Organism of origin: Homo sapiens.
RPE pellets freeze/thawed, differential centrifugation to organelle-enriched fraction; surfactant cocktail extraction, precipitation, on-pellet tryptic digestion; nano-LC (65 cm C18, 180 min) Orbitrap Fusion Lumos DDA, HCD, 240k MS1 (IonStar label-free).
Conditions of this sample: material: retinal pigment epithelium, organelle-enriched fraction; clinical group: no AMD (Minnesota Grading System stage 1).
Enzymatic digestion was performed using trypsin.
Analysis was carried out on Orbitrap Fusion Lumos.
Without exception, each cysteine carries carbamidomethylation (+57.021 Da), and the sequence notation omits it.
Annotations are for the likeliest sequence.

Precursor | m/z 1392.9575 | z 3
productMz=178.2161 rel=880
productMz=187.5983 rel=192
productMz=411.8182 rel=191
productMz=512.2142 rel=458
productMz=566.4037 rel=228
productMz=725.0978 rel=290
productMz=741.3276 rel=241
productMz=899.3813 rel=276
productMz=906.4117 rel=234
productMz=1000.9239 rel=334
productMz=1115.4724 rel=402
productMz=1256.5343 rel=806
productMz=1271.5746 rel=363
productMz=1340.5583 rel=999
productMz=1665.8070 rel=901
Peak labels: 899.38 [y9], 1115.47 [y11], 1340.56 [y13], 1000.92 [y19^2+], 1256.53 [y24^2+], 1271.57 [b11], 1665.81 [b15], 512.21 [int PPDMA]
Proposed peptides:
- IPNKPEFEDSNPSPLPPDMAPGQSYQPQSESASSSSMDK: low